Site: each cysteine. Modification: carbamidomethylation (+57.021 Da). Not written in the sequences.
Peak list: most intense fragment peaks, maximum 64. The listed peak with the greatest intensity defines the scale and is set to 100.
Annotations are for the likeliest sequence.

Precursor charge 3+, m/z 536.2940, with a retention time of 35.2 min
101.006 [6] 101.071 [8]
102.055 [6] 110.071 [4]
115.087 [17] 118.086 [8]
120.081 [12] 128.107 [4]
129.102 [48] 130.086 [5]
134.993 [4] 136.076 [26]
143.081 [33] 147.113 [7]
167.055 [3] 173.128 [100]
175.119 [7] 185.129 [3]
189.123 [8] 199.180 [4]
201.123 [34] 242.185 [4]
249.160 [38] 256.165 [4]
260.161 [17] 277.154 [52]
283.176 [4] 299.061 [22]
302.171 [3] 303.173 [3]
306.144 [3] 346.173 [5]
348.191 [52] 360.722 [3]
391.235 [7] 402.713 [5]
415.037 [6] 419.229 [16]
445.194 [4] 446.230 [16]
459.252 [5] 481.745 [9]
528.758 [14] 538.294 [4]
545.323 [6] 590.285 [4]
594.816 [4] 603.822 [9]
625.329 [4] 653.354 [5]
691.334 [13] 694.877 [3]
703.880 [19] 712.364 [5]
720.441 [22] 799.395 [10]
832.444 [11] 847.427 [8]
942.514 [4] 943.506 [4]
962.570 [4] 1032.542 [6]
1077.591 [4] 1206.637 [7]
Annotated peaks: immonium E 102.055, y1-H2O 129.102, y1-NH3 130.086, immonium Y 136.076, y1 147.113, a2 173.128, b2 201.123, internal PGK 283.176, b3 302.171, y6++ 360.722, internal TVED 445.194, y10-H2O++ 594.816, y10++ 603.822, y11++ 653.354, y12-H2O++ 694.877, y12++ 703.880, y6 720.441, y8 962.570, y9 1077.591, y10 1206.637
Top hit: TVTVEDLEPGKKYK
Est. probability: 0.99
Mods: none; Chemical formula: C72H119N17O24; Error: -0.8 ppm; Share of listed intensity explained: 40%; Protein match: Tenascin-X (TNXB, P22105); Observed mass: 1605.860 Da

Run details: The sample originates from Homo sapiens. Conditions of this sample: run type: fraction series; material: ureter tissue; clinical group: healthy; extract: whole tissue protein extract, OFFGel isoelectric focusing prefractionation, tryptic digest; method: Q Exactive, 120 min reversed-phase gradient, DDA; fraction: OFFGel fraction 3. Peptides were generated by digestion with trypsin. The technique used to fragment the peptides was HCD.